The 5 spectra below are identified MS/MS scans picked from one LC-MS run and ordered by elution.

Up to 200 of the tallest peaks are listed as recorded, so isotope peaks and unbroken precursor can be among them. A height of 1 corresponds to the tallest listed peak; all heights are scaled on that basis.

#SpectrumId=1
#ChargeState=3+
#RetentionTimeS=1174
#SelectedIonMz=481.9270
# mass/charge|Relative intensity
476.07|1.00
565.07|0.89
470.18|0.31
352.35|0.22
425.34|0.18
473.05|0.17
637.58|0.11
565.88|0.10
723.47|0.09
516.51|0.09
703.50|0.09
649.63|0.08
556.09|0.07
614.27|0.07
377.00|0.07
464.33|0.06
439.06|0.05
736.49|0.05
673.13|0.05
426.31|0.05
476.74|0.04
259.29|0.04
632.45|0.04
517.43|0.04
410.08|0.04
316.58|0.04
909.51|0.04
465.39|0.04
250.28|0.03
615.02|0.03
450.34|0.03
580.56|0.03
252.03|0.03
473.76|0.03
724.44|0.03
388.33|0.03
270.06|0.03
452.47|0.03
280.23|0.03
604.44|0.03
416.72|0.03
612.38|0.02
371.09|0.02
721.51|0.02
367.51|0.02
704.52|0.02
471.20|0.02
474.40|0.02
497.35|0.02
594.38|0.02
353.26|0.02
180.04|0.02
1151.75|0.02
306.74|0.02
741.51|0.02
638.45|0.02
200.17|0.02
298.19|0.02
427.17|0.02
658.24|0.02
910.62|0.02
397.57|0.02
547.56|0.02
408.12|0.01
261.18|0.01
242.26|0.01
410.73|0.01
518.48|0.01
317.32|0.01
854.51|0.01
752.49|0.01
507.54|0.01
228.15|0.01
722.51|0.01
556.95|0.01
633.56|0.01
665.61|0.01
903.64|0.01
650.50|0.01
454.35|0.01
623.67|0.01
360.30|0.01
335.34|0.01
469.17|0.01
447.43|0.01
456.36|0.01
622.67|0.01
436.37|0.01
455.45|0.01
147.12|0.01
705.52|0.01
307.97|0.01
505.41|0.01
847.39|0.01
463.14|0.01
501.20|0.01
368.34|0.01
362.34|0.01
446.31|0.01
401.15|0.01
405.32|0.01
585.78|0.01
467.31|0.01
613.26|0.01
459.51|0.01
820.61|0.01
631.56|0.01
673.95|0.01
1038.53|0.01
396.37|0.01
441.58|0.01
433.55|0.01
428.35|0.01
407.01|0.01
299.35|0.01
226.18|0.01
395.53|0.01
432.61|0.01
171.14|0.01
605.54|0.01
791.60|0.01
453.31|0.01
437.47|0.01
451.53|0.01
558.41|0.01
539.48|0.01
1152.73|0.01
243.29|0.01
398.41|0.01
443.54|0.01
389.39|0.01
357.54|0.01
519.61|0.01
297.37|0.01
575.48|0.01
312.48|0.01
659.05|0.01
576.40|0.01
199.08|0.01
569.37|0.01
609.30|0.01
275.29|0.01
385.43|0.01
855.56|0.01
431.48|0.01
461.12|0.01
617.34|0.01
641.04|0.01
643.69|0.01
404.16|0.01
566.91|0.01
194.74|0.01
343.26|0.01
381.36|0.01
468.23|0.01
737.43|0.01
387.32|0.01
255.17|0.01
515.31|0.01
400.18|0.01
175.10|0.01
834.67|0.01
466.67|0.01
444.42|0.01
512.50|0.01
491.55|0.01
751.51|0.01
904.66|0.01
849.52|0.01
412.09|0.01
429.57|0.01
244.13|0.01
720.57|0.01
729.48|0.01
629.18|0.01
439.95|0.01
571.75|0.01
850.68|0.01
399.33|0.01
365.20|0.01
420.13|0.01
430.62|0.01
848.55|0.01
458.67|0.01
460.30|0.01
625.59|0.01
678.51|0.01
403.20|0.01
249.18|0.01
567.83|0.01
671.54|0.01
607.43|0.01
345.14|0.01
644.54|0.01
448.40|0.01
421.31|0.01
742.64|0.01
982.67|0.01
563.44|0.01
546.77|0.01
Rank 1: ESVPKAEADELKK - 99%
Modifications: none; Bonds covered: 8 of 12; Observed mass: 1442.759 Da
Peaks accounted for:
ion	m/z
y4++	259.29
y6++	352.35
y3+	388.33
y3+ 13C	389.39
y7++	416.72
y8++	452.47
b9++	464.33
parent-H2O+++	476.07
y9++	516.51
y10++	565.07
b6+	612.38
b6+ 13C	613.26
y5+	632.45
y5+ 13C	633.56
y6+	703.50
y6+ 13C	704.52
b7-H2O+	723.47
b9-H2O+	909.51
b9-H2O+ 13C	910.62

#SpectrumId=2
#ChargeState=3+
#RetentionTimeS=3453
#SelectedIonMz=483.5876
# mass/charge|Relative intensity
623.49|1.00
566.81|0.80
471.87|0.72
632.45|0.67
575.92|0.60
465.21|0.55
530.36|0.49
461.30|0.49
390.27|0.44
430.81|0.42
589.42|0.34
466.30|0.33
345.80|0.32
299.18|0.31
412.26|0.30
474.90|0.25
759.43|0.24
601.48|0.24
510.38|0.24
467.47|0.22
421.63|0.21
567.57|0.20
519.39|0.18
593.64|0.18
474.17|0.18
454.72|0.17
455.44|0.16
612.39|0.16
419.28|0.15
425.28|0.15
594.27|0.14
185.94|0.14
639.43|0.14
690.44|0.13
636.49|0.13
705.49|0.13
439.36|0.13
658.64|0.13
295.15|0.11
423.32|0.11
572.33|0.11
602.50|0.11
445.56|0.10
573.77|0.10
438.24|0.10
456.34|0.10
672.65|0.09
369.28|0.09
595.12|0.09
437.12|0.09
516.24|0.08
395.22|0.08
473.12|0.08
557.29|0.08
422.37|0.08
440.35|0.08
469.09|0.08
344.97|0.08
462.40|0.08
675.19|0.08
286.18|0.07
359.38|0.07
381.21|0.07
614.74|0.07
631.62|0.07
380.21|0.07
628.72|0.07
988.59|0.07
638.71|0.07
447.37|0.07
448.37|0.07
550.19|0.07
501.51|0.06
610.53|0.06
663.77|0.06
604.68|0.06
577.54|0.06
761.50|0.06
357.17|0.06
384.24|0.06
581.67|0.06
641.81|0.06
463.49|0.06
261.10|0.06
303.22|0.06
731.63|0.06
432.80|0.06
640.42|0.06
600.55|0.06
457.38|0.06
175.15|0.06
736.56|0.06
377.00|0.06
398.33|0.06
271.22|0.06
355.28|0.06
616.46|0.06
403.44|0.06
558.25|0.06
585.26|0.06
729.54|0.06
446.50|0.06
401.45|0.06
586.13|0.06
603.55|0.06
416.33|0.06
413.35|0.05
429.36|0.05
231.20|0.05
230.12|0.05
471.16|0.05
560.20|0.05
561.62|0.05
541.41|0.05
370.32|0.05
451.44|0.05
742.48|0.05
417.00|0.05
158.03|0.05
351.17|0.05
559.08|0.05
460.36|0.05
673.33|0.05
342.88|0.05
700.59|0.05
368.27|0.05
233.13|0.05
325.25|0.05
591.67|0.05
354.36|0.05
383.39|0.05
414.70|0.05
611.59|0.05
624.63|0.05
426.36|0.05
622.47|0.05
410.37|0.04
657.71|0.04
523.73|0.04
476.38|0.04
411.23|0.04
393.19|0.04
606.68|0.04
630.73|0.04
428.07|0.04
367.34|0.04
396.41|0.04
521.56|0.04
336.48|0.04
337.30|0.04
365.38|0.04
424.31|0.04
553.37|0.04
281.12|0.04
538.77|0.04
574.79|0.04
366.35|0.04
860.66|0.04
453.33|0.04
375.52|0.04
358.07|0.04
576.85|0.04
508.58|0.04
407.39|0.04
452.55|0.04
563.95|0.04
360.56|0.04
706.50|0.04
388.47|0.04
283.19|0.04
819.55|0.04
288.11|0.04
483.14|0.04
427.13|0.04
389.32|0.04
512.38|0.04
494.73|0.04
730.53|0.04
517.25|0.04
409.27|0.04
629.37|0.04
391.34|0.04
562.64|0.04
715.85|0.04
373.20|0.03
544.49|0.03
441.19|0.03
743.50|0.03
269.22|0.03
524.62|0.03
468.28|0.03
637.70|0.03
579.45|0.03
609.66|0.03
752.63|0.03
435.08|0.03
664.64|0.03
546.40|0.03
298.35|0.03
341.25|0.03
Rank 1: NALIEAFTQASQR - 99%
Modifications: none; Bonds covered: 11 of 12; Observed mass: 1447.741 Da
Peaks accounted for:
ion	m/z
y1+	175.15
y5++	295.15
b3+	299.18
y2+	303.22
y6++	345.80
y3+	390.27
y3+ 13C	391.34
b4-NH3+	395.22
b4+	412.26
b4+ 13C	413.35
y7++	419.28
b8++	430.81
y8++	454.72
y4+	461.30
y4+ 13C	462.40
y9++	519.39
b10++	530.36
b5+	541.41
y5-NH3+	572.33
b11++	573.77
y10++	575.92
y5+	589.42
b6+	612.39
y11++	632.45
y6+	690.44
b7+	759.43
b9+	988.59

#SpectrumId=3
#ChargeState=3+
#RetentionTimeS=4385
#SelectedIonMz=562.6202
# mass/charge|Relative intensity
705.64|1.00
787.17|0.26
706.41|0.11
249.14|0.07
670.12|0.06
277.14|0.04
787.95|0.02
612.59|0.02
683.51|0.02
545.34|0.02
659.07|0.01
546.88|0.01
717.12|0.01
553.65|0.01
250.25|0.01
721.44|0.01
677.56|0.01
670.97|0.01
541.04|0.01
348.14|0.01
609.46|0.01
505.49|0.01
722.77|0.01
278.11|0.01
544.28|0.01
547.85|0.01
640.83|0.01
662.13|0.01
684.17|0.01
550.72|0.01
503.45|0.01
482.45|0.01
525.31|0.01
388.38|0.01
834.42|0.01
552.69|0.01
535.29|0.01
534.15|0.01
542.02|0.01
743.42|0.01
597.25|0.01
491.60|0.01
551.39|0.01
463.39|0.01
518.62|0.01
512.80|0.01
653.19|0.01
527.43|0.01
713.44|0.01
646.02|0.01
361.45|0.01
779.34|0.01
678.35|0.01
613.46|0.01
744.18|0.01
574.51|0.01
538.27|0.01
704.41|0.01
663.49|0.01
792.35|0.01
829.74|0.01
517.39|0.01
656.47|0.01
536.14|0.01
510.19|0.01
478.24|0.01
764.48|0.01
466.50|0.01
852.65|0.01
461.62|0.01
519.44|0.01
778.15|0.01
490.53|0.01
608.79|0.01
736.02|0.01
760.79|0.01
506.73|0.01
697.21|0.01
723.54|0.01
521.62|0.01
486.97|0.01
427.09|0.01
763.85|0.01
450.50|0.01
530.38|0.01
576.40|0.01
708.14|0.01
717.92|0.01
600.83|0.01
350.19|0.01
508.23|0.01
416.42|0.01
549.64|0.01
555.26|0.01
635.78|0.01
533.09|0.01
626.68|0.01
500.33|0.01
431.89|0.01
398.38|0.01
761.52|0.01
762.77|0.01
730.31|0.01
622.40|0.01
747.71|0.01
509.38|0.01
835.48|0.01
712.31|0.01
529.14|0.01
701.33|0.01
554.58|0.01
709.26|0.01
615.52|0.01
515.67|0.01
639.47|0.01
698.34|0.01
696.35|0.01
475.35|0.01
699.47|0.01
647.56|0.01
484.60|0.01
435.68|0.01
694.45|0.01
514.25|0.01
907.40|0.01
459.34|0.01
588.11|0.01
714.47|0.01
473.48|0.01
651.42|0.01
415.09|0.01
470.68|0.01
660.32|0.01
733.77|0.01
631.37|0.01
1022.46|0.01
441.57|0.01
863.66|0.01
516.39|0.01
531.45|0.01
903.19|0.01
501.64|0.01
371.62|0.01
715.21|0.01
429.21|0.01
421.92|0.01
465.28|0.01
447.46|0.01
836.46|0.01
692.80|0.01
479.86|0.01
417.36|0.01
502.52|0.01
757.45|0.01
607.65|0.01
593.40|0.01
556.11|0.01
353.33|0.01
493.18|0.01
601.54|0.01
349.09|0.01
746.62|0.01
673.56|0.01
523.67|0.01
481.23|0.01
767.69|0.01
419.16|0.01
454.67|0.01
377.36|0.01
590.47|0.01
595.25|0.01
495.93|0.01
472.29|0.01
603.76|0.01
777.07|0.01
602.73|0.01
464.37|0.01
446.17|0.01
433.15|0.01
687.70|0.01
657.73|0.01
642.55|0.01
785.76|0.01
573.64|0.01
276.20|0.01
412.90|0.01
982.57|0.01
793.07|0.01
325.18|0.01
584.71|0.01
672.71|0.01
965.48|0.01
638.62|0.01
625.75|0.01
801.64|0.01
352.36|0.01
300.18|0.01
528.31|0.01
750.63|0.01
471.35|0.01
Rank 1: LYADIEEMFADLKK - 90%
Modifications: none; Bonds covered: 3 of 13; Observed mass: 1684.839 Da
Peaks accounted for:
ion	m/z
a2+	249.14
b2+	277.14
y11++	670.12
y12++	705.64
y13++	787.17

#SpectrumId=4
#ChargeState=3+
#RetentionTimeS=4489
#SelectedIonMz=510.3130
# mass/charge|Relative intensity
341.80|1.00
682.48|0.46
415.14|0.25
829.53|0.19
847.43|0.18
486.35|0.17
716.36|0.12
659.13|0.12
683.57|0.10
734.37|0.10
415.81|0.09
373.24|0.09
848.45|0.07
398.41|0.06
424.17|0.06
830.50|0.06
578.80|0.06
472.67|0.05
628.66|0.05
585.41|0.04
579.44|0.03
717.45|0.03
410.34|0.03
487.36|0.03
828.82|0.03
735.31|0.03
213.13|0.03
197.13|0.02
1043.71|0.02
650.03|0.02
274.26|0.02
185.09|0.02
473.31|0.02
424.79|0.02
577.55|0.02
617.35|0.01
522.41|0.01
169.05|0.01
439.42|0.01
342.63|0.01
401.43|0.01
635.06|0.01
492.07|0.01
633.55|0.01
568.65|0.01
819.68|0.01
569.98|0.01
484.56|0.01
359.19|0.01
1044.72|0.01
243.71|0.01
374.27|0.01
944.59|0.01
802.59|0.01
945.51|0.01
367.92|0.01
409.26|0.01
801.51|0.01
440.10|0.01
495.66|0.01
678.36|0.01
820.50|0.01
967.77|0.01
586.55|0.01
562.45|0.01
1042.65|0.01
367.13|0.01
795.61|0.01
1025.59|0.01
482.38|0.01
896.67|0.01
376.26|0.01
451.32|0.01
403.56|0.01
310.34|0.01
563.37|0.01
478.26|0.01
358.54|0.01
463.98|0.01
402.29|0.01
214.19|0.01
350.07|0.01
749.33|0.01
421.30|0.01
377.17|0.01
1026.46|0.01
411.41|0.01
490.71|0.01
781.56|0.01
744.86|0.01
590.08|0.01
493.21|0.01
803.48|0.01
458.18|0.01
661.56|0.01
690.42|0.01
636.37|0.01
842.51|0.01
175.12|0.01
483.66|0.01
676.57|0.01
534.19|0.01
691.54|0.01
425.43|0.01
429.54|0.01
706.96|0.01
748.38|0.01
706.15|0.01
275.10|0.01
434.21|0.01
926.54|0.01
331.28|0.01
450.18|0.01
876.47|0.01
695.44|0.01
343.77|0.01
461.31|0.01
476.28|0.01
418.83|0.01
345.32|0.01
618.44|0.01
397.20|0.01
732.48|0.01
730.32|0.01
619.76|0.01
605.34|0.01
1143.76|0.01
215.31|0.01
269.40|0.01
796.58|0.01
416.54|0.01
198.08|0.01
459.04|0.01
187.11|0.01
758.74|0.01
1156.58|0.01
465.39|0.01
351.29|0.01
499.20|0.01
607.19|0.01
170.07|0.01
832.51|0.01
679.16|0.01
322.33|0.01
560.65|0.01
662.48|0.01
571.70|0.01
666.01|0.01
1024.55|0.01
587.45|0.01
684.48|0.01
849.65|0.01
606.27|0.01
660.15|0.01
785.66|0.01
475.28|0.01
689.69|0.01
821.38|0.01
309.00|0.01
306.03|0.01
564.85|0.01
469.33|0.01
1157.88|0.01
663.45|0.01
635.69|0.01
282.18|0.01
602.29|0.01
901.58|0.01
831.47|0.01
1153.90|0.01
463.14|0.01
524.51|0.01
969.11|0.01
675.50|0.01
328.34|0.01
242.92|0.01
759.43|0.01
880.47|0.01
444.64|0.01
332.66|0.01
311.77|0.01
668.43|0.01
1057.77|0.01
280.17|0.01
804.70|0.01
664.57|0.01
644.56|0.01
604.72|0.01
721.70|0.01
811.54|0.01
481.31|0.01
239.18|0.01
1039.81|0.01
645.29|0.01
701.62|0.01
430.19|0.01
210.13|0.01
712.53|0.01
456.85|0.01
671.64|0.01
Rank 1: VLYWATIPVLVVR - 99%
Modifications: none; Bonds covered: 7 of 12; Observed mass: 1527.917 Da
Peaks accounted for:
ion	m/z
b2+	213.13
y6++	341.80
y3+	373.24
y3+ 13C	374.27
y7++	398.41
b7-H2O++	415.14
b7++	424.17
b8++	472.67
y4+	486.35
y4+ 13C	487.36
b10++	578.80
y5+	585.41
y5+ 13C	586.55
b11++	628.66
y11-H2O++	650.03
y11++	659.13
y6+	682.48
y6+ 13C	683.57
b6-H2O+	716.36
b6-H2O+ 13C	717.45
b6+	734.37
b6+ 13C	735.31
b7-H2O+	829.53
b7-H2O+ 13C	830.50
b7+	847.43
b7+ 13C	848.45
b9+	1043.71
b9+ 13C	1044.72

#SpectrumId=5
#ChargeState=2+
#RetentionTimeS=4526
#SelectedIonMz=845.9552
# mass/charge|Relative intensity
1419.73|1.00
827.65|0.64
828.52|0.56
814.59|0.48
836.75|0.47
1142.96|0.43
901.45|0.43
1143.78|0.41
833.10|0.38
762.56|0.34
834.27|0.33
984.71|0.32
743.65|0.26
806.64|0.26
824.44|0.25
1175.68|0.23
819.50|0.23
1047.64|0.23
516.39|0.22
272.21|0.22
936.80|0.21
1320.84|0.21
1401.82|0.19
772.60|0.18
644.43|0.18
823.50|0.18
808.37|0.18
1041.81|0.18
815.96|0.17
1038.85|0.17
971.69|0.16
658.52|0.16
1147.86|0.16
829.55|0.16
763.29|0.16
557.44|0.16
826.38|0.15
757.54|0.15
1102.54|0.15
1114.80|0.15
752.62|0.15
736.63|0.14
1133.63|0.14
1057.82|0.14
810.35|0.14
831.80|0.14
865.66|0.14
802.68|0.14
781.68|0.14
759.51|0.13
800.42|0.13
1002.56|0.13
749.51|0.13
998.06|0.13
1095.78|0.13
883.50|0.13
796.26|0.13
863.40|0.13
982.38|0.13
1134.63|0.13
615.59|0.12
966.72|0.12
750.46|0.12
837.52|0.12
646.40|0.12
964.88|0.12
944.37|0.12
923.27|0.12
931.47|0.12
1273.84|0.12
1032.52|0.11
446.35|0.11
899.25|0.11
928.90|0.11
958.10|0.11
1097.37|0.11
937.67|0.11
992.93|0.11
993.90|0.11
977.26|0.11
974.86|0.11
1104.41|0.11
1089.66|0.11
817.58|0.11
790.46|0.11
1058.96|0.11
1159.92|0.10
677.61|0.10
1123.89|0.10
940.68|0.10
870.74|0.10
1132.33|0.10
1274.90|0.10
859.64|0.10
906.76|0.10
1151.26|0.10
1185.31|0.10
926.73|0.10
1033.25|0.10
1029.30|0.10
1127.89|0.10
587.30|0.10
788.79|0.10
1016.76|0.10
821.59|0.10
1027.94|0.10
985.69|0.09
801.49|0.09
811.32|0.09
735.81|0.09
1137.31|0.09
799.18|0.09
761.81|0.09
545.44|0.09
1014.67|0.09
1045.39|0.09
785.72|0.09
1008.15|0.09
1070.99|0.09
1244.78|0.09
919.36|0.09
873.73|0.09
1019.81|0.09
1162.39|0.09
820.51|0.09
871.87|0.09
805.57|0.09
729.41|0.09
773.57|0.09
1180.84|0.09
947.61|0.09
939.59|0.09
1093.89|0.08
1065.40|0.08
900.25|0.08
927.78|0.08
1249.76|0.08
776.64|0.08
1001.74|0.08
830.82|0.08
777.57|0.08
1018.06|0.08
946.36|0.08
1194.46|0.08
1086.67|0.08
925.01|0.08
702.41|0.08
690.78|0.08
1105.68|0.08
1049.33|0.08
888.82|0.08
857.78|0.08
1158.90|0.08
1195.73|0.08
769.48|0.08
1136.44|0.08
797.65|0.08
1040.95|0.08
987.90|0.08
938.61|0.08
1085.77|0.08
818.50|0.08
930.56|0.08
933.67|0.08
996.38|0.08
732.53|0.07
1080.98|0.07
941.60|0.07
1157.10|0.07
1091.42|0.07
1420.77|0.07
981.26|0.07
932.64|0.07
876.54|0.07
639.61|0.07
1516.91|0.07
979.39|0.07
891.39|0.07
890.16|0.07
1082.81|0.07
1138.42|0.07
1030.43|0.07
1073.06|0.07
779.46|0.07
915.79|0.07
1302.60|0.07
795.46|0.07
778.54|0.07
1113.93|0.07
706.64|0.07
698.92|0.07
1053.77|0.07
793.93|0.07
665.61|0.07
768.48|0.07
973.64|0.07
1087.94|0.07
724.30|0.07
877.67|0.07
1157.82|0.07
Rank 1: VSFTELLSGLSDAVPR - 99%
Modifications: none; Bonds covered: 11 of 15; Observed mass: 1689.896 Da
Peaks accounted for:
ion	m/z
y2+	272.21
y5+	557.44
y6+	644.43
y7+	757.54
a7+	762.56
b7+	790.46
y8+	814.59
parent-H2O++	836.75
y9+	901.45
y10+	1014.67
b10+	1047.64
y11+	1127.89
b12+	1249.76
b13-H2O+	1302.60
b13+	1320.84
b14-H2O+	1401.82
b14+	1419.73
b14+ 13C	1420.77
b15+	1516.91

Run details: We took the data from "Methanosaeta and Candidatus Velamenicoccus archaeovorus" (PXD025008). Sample conditions: run type: fraction series; organism: Methanosaeta and Candidatus Velamenicoccus archaeovorus (enrichment culture); material: cells; medium: methanogenic medium with limonene as carbon source; fraction: gel slice 10. The digest was prepared with trypsin. Acquisition: CID on LTQ Orbitrap Velos. Expect fragment mass errors of up to 0.5 m/z.